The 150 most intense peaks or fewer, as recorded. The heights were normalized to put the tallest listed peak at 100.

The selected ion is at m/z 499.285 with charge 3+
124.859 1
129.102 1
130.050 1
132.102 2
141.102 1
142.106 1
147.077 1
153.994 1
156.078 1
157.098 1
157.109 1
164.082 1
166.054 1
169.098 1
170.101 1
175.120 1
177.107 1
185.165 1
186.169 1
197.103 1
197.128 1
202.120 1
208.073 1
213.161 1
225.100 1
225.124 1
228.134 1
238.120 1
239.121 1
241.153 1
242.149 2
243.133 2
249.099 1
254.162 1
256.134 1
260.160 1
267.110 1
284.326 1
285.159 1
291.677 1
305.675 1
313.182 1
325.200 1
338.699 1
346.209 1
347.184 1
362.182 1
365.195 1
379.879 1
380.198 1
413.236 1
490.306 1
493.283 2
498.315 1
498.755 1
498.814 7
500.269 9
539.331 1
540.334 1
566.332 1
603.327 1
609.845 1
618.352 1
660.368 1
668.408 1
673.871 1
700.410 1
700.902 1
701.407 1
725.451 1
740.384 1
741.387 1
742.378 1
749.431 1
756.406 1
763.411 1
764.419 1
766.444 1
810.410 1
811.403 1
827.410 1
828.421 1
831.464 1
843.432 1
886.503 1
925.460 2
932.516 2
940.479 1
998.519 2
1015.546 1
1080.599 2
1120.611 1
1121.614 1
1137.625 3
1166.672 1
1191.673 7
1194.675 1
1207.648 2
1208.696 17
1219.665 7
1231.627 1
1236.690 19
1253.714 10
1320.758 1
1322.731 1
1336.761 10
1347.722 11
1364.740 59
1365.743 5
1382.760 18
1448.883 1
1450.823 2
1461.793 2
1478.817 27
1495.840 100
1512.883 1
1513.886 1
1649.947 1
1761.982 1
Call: APRRERKGEGVQL, probability 0.90
Modifications: none
Molecular formula: C62H110N24O19
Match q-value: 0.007
Protein: Ubiquitin carboxyl-terminal hydrolase 34 (USP34, Q70CQ2)
Location: 1314-1326
Neutral mass: 1494.833 Da
Order not shown by the fragments: A1-P2, K7-E9
Annotation:
y1	132.102
a2	141.102
a2 isotope	142.106
b2	169.098
b2 isotope	170.101
b4 2+	241.153
y2-H2O	242.149
y2-NH3	243.133
y2	260.160
b5 2+	305.675
b3	325.200
precursor-H2O 3+	493.283
b11-H2O 2+	609.845
b12-H2O 2+	673.871
b6	766.444
y8	886.503
y9-NH3	998.519
y9	1015.546
b9	1080.599
b10-NH3	1120.611
b10-NH3 isotope	1121.614
b10	1137.625
a11	1208.696
b11-NH3	1219.665
b11	1236.690
a12	1336.761
b12-NH3	1347.722
b12	1364.740
b12 isotope	1365.743
precursor	1495.840

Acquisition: The sample under study is from Homo sapiens. Sample conditions: strain: C1R.B*07:02; material: B-lymphoblastoid cells; genotype: transfected with HLA-B*07:02; treatment: uninfected; extract: HLA class I peptides immunopurified with W6/32 antibody; fraction: pool 1. There was no protease digestion in this experiment. The data come from Q Exactive.